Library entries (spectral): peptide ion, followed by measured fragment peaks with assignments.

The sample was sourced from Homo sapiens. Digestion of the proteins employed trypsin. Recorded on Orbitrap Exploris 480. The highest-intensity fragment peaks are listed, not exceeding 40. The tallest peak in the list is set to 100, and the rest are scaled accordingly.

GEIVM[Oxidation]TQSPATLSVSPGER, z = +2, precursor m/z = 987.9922
159.0767 5 a2
166.0849 7
175.1196 7 y1
209.1287 4
237.1234 4
247.1111 10 internal-VM[Oxidation]
249.0911 5 internal-M[Oxidation]T
254.1501 19
272.1607 22 a3
282.1450 39 b3-H2O
300.1555 8 b3
330.1482 5 internal-VM[Oxidation]T-H2O
348.1584 5 internal-VM[Oxidation]T
377.1491 4 internal-M[Oxidation]TQ
381.2131 36 b4-H2O
399.2209 4 b4
446.1710 4
458.2365 26 y4
464.1895 6
528.2482 19 b5-H2O
545.2687 33 y5
611.2859 4
629.2955 5 b6-H2O
644.3361 7 y6
731.3681 31 y7
844.4390 15
945.4993 14 y9
1016.5375 5 y10
1095.5791 4 y11-H2O
1113.5902 100 y11
1182.6073 4 y12-H2O
1200.6211 70 y12
1311.6583 8 y13-NH3
1328.6810 28 y13
1411.7145 5 y14-H2O
1429.7283 43 y14
1512.7645 21 y15-CH4SO
1576.7622 18 y15
1611.8333 10 y16-CH4SO
1675.8301 7 y16
P(correct): 95%

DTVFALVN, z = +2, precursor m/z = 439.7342
116.0346 4 y1-NH3
120.0811 8 imm. F
123.1172 4
133.0611 100 y1
144.0657 8
173.1288 2
185.1479 9
189.0874 11 a2
191.1196 3
199.0718 6 b2-H2O
202.1087 5
213.1597 4 internal-LV
215.1037 6 y2-NH3
217.0823 9 b2
219.1188 16
232.1296 10 y2
247.1429 8 internal-VF
270.1348 4
278.1024 2
288.1353 3
298.1400 21 b3-H2O
316.1510 12 b3
318.1819 12 internal-VFA
324.1652 2
332.1949 9 internal-FAL
334.1374 5
369.1804 3
382.1537 8
387.1797 3
403.2437 5
417.1851 5
431.2676 4 internal-VFAL
435.1982 4
445.2120 3 b4-H2O
447.2238 3
463.2186 11 b4
506.2614 4 a5
516.2451 11 b5-H2O
534.2559 12 b5
629.3291 3 b6-H2O
P(correct): 99%